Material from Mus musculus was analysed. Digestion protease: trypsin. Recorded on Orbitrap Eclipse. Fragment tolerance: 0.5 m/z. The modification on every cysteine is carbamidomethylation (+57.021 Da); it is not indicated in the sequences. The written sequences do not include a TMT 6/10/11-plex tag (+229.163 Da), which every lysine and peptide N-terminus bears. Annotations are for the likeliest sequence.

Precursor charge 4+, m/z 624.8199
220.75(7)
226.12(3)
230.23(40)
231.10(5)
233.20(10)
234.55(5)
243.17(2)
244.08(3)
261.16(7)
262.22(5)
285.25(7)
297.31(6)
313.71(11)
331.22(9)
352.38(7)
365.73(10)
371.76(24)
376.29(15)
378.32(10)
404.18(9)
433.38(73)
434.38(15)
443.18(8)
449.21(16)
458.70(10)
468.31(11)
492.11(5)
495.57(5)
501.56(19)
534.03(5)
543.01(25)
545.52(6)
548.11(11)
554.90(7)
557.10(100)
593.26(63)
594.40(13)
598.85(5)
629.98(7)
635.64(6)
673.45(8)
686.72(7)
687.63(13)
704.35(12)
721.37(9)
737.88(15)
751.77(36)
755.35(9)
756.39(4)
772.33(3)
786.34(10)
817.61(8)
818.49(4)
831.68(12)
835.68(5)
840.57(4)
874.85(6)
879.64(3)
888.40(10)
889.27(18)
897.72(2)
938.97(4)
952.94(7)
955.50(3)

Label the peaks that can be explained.
376.29 is y1, 433.38 is y2, 593.26 is y3, 721.37 is y4, 331.22 is b1, 468.31 is b2, 285.25 is b3 2+, 313.71 is b4 2+, 755.35 is b5, 378.32 is b5 2+, 557.10 is b6 2+, 404.18 is b7 3+, 751.77 is b9 2+, 501.56 is b9 3+, 831.68 is b10 2+, 888.40 is b11 2+, 704.35 is y4-NH3, 434.38 is y2 isotope, 594.40 is y3 isotope, 756.39 is b5 isotope

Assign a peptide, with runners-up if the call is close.
#1 THTGEKPYECNQCGK	firm